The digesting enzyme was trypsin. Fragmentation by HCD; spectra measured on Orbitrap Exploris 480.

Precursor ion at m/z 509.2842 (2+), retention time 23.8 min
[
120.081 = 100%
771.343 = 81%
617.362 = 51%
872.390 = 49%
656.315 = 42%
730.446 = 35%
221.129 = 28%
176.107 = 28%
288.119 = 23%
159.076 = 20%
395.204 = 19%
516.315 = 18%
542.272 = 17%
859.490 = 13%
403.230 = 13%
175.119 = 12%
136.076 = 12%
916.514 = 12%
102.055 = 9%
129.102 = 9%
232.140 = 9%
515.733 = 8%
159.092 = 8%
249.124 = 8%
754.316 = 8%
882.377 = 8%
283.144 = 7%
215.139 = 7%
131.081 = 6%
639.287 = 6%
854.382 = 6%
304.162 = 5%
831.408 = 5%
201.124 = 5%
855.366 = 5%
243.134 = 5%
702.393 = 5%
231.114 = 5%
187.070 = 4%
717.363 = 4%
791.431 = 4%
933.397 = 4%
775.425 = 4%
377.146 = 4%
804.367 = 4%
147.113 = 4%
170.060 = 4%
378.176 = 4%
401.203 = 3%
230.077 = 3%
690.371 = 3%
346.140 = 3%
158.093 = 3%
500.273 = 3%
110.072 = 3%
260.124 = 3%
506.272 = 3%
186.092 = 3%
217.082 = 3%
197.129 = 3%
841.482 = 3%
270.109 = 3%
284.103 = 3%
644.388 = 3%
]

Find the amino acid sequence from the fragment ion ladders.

For the precursor at m/z 509.2842 in charge state 2+, the neutral mass is 1016.554 Da.

Stepping through the y ions from the C-terminus, beginning from water plus a proton (19.018):
y1 175.119: +156.101 = R
y2 304.162: +129.043 = E
y3 403.230: +99.068 = V
y4 516.315: +113.085 = L/I
y5 617.362: +101.047 = T
y6 730.446: +113.084 = L/I
y7 859.490: +129.044 = E
y8 916.514: +57.024 = G
What is left from the last y ion to MH+: 101.05 = T

Reading the b ions from the N-terminus, with a proton (1.007) as the start:
b2 159.076: +158.069 = a mass that would fit A + S, or G + T
b3 288.119: +129.043 = E
b4 401.203: +113.084 = L/I

TGELTLVER is the matched peptide, and its calculated mass is 1016.550 Da. The mass differences alone cannot distinguish L from I.

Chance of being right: 99%
Explained peaks: y5 = 617.362, y6 = 730.446, b3 = 288.119, b2 = 159.076, y4 = 516.315, y7 = 859.490, y3 = 403.230, y1 = 175.119, y8 = 916.514, Imm-E = 102.055, a2 = 131.081, y2 = 304.162, b4 = 401.203, y1-NH3 = 158.093, precursor-H2O++ = 500.273, a3 = 260.124, y7-H2O = 841.482, b3-H2O = 270.109
Probably co-isolated: FTDNFYGR, 2+, precursor 510.23. Ions: y2 = 232.140, b2 = 249.124, y3 = 395.204, y4 = 542.272, y5 = 656.315, y6 = 771.343, y7 = 872.390